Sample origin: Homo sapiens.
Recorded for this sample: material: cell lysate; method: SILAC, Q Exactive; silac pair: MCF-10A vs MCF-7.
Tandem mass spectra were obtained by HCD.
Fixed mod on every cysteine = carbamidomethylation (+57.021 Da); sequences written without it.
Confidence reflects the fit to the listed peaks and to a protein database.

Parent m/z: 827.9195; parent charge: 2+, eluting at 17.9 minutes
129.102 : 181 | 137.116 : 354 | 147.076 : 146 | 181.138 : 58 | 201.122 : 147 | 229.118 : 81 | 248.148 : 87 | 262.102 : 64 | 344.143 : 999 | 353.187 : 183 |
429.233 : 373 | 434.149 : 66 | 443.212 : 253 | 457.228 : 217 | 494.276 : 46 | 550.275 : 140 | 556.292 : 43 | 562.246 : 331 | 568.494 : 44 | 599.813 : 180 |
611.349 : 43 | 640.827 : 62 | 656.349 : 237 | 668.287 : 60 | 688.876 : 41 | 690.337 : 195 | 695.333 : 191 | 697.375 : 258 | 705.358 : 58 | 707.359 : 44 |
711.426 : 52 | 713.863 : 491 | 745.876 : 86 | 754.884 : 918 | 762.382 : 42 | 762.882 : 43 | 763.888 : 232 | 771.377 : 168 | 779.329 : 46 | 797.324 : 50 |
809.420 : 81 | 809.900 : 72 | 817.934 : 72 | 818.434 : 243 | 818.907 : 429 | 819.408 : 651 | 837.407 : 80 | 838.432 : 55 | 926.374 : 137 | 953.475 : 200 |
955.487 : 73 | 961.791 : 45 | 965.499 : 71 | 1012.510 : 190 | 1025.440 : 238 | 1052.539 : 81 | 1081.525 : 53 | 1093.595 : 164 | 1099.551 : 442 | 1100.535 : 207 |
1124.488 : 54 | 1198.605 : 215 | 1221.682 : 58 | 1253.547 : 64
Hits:
- IDDIVSGHKKKGDDQ - near certain
Mods: none; Formula: C69H115N21O26; Calculated mass: 1653.8322 Da; Precursor mass error: -4.7 ppm; Intensity explained: 72%; Measured neutral mass: 1653.824 Da
Interpreted peaks:
mz,ion
147.08,y1
201.12,a2
229.12,b2
262.10,y2
344.14,b3
429.23,a4
434.15,y4
443.21,internal-DDIV
457.23,b4
550.28,y10^2
556.29,b5
562.25,y5
599.81,y11^2
611.35,b11^2
656.35,y12^2
690.34,y6
697.38,b13^2
705.36,y13-17^2
713.86,y13^2
745.88,b14-18^2
754.88,b14^2
771.38,y14^2
818.43,y7
818.91,prec-18^2
819.41,prec-17^2
837.41,b8
955.49,y8
965.50,b9
1012.51,y9
1081.53,y10-18
1093.60,b10
1099.55,y10
1198.61,y11
1221.68,b11